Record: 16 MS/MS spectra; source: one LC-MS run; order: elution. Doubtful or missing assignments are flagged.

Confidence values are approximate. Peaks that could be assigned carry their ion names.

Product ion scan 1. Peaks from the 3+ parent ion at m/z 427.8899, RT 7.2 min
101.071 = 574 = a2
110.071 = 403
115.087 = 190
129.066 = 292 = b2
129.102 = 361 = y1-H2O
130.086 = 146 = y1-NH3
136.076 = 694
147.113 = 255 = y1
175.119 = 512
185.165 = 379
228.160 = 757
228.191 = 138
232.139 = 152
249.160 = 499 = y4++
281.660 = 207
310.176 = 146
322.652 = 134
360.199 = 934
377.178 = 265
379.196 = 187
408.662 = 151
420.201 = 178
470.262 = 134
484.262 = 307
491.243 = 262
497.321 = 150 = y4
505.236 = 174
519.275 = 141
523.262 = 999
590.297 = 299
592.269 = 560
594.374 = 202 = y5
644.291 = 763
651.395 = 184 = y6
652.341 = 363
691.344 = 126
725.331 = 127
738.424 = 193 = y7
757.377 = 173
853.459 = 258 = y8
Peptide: GAGGSVDSGPPPRK
Assignment confidence: high, 99%
Modifications: none
Protein's organism: Equus caballus
Measured neutral mass: 1280.648 Da
Order not shown by the fragments: G1-A2, G3-V6, P11-R13
Looks chimeric with: APNHAVVSQSDR, charge 3, m/z 427.55; its peaks: y1 (175.119), y3 (377.178), b4 (420.201), y4 (505.236), y5 (592.269)

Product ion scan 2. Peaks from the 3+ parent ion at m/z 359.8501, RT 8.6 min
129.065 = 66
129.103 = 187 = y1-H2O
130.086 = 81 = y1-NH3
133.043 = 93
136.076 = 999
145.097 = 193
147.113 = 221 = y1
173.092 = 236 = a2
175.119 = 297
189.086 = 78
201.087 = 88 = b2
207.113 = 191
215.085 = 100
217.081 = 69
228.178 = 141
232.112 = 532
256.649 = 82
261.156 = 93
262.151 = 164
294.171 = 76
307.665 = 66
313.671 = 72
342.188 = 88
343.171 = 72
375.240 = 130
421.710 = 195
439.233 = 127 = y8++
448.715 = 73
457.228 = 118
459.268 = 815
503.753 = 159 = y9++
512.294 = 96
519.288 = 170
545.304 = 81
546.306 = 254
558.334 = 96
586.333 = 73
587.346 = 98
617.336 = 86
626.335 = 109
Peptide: AEDRAVGTMK
Assignment confidence: fairly high, 90%
Modifications: none
Measured neutral mass: 1076.528 Da
Order not shown by the fragments: D3-M9

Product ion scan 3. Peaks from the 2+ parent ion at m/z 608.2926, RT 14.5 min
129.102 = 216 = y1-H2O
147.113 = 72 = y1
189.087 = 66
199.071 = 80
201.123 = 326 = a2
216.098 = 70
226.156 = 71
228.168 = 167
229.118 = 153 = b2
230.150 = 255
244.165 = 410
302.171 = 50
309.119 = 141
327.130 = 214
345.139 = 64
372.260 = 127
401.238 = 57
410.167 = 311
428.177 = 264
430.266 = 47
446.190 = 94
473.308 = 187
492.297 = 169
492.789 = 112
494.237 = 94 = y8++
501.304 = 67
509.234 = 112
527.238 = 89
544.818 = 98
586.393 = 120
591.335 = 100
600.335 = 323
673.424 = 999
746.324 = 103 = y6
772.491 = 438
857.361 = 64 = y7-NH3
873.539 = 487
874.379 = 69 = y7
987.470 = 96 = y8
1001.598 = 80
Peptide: DILQNC(cam)HTSK
Assignment confidence: fairly high, 90%
Modifications: carbamidomethylation on C6
Measured neutral mass: 1214.571 Da
Order not shown by the fragments: D1-I2, N5-S9

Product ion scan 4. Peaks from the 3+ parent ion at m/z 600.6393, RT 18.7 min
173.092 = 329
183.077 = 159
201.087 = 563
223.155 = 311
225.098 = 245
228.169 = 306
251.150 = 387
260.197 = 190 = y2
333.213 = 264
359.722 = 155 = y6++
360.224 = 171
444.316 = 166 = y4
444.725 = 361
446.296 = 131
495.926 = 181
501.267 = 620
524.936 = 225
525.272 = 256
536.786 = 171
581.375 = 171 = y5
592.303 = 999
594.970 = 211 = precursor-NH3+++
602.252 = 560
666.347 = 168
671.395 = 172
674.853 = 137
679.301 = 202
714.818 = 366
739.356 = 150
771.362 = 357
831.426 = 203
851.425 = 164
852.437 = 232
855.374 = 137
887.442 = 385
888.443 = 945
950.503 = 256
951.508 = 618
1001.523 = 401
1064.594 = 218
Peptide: LDSHQDTGIDHHALLK
Assignment confidence: fairly high, 90%
Modifications: none
Measured neutral mass: 1798.896 Da
Order not shown by the fragments: L1-D10, A13-L14, L15-K16

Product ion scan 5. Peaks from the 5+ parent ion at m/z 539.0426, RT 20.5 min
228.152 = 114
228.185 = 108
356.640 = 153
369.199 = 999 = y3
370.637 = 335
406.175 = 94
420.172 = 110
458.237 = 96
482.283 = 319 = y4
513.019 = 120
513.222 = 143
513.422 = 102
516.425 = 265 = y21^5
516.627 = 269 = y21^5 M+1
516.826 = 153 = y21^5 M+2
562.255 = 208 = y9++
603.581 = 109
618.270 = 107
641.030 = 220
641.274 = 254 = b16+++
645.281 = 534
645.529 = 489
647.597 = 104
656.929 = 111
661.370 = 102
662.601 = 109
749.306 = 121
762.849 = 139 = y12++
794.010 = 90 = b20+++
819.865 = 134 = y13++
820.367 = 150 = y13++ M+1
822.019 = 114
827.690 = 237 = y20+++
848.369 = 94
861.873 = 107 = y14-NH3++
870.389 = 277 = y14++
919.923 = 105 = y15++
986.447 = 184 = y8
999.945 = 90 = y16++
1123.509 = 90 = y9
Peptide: IPTDEHC(cam)VTNC(cam)QLHSEC(cam)QIGHR
Assignment confidence: high, 99%
Modifications: carbamidomethylation on C7, carbamidomethylation on C11 and carbamidomethylation on C17
Protein's organism: Equus caballus
Measured neutral mass: 2690.177 Da
Order not shown by the fragments: T3-H6, C11-L13, S15-E16, C17-Q18, H21-R22

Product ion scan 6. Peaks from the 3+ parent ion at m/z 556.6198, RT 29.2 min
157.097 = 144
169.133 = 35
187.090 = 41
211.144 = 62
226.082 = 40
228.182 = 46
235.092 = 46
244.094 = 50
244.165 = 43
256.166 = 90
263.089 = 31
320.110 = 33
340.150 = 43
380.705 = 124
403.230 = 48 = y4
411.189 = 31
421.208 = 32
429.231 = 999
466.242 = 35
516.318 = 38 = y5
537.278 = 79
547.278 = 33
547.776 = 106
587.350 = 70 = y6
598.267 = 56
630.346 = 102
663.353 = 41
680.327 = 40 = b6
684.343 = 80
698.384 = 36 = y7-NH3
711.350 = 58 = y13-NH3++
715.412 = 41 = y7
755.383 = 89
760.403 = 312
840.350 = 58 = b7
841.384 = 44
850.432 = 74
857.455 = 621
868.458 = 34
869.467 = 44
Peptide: KTSSFEC(cam)IQAIAANK
Assignment confidence: fairly high, 90%
Modifications: carbamidomethylation on C7
Protein's organism: Equus caballus
Measured neutral mass: 1666.838 Da
Order not shown by the fragments: K1-E6, A12-K15
Looks chimeric with: QDIAFAYQR, charge 2, m/z 556.28; its peaks: b2 (244.094), y3 (466.242), y4 (537.278), y5 (684.343), y6 (755.383)

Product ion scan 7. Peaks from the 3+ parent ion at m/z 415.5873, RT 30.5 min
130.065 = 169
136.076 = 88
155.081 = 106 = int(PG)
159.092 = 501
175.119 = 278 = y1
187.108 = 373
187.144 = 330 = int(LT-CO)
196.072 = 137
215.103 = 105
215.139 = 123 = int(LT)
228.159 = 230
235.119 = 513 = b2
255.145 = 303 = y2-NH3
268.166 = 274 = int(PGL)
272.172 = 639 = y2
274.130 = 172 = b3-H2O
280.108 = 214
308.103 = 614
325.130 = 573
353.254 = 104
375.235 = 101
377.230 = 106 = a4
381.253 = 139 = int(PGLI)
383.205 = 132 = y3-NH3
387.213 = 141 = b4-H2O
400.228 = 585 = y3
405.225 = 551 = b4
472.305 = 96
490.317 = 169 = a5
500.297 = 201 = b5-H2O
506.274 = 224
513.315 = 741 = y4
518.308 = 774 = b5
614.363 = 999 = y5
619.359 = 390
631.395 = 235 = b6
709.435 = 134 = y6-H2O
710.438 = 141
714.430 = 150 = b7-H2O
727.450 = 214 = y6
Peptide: HPGLILTLQPR
Assignment confidence: high, 99%
Modifications: none
Measured neutral mass: 1243.740 Da
Order not shown by the fragments: H1-P2, G3-L4

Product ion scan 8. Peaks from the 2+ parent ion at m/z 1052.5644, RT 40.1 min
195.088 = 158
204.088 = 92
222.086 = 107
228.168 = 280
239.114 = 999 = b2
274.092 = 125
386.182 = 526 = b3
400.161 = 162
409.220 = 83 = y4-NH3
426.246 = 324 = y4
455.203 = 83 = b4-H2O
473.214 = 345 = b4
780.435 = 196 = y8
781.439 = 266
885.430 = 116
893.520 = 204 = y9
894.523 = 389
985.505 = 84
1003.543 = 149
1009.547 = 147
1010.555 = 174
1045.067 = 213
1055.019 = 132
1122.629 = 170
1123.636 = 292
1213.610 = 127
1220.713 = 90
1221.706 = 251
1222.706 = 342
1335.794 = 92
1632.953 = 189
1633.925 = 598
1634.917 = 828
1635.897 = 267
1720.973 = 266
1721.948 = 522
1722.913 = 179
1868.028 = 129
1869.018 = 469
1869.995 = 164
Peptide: THFSPSNIVLDLPSAVPGPR
Assignment confidence: fairly high, 90%
Modifications: none
Protein's organism: Equus caballus
Measured neutral mass: 2103.114 Da
Order not shown by the fragments: T1-H2, P5-D11, P13-V16, P17-R20

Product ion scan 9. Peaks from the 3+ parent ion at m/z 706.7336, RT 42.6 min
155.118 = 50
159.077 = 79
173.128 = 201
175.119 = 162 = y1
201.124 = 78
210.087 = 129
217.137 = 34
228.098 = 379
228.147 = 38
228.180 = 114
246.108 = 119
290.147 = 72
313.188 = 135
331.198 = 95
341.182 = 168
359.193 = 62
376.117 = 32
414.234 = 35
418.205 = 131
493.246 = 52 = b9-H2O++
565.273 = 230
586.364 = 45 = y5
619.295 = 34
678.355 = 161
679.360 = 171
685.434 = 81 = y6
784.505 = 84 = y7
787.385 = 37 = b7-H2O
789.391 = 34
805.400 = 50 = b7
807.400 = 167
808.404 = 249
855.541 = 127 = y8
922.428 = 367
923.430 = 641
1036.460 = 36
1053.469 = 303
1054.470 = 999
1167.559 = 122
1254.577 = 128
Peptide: HHQTTVTPTFIAVVQAIVR
Assignment confidence: fairly high, 90%
Modifications: none
Measured neutral mass: 2117.179 Da
Order not shown by the fragments: H1-T7, P8-I11, Q15-V18
Looks chimeric with: ASSIMDELFQDR, charge 2, m/z 706.33; its peaks: b2 (159.077), b3 (246.108), y2 (290.147), b4 (359.193), y3 (418.205), y4 (565.273), y5 (678.355), y6 (807.400), y7 (922.428), y8 (1053.469)

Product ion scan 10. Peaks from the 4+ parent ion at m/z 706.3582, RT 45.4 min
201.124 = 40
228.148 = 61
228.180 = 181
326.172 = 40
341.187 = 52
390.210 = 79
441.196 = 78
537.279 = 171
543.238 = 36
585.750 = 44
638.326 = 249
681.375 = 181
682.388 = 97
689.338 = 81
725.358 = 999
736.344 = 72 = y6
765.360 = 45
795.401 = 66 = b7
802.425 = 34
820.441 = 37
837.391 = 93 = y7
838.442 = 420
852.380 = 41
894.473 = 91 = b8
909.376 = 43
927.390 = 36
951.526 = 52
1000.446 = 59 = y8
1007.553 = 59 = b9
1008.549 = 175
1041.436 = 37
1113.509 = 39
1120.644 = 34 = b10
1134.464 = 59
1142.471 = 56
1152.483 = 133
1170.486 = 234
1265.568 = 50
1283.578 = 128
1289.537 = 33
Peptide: LHSITDQVLLYPIDDVYTGMC(cam)LQK
Assignment confidence: fairly high, 90%
Modifications: carbamidomethylation on C21
Measured neutral mass: 2821.404 Da
Order not shown by the fragments: L1-Q7, Y11-V16, G19-K24

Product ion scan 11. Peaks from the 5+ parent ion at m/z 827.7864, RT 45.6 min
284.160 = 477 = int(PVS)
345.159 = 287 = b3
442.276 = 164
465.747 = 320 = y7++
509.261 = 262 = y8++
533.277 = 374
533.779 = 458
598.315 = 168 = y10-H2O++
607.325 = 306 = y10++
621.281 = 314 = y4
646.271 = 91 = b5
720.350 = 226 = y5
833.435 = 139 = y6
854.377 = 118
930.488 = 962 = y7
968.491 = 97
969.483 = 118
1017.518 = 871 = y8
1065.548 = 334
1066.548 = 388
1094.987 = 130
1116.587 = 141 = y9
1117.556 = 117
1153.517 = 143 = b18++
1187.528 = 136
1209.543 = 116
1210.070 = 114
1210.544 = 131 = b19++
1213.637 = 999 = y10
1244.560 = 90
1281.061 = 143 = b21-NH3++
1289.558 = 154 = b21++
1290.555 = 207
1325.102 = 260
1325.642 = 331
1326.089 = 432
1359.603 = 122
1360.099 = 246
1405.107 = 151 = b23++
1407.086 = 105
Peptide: AC(cam)LWDNSYLKPMEYSHFYNTGAC(cam)IPVSPLVC(cam)QWK
Assignment confidence: fairly high, 90%
Modifications: carbamidomethylation on C2, carbamidomethylation on C23 and carbamidomethylation on C31
Protein's organism: Equus caballus
Measured neutral mass: 4133.896 Da
Order not shown by the fragments: A1-L3, W4-D5, N6-Y18, T20-G21, A22-C23, C31-K34

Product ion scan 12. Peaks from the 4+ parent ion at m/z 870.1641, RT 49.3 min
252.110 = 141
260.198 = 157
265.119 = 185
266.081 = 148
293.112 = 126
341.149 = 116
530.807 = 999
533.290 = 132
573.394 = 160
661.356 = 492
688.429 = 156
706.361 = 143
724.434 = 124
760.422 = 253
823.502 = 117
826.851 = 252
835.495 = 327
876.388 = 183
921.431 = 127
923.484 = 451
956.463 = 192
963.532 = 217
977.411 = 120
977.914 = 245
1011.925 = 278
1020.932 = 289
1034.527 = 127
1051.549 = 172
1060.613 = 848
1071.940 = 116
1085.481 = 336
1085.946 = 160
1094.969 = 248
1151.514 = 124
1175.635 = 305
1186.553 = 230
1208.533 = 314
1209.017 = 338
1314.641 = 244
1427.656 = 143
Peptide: not identified
Measured neutral mass: 3476.627 Da

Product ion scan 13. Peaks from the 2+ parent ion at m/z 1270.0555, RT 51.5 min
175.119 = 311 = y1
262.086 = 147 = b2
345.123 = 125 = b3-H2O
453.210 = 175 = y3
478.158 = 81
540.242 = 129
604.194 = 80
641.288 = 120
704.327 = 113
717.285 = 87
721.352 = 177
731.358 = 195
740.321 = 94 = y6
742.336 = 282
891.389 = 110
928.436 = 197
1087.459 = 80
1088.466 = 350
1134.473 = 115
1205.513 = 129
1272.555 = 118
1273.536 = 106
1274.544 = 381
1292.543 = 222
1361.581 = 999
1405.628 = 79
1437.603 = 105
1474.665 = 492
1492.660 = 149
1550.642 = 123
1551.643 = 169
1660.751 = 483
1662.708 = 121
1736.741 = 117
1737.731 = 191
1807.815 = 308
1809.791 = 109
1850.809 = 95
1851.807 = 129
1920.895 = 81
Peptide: C(cam)TTAGSLLWNYWC(cam)SVTADYDR
Assignment confidence: fairly high, 90%
Modifications: carbamidomethylation on C1 and carbamidomethylation on C13
Measured neutral mass: 2538.096 Da
Order not shown by the fragments: C1-T2, T3-V15, T16-D18, Y19-D20

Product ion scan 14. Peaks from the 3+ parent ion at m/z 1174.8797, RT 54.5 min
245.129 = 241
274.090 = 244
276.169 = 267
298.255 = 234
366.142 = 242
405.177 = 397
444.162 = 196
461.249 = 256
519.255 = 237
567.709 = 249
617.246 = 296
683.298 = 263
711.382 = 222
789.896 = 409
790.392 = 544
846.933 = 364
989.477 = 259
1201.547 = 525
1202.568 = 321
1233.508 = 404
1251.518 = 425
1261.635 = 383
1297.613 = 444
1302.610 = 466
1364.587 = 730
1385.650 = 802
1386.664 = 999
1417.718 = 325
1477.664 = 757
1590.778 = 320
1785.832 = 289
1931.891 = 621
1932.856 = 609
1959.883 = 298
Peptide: not identified
Measured neutral mass: 3521.617 Da

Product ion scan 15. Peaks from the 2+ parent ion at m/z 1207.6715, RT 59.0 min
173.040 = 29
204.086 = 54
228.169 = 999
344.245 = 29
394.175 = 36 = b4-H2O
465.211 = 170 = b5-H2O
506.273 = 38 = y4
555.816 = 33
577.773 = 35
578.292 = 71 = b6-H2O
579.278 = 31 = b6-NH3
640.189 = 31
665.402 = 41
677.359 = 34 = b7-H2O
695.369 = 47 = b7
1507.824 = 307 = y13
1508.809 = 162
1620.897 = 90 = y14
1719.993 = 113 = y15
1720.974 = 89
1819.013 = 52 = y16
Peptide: EPGQALVVLPLTITTDFIPSFR
Assignment confidence: low, 60%
Measured neutral mass: 2413.328 Da

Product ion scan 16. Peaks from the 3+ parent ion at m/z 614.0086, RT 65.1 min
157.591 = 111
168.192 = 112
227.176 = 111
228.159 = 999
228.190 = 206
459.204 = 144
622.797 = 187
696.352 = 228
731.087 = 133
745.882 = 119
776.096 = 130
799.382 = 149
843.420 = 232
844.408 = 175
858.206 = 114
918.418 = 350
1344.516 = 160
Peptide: unidentified
Measured neutral mass: 1839.004 Da

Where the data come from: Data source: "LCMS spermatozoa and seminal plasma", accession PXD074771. The sample material stems from Equus caballus. The sample: material: seminal plasma. Enzyme used for proteolysis: trypsin. For these measurements the instrument was Q Exactive HF and fragmentation was done by HCD.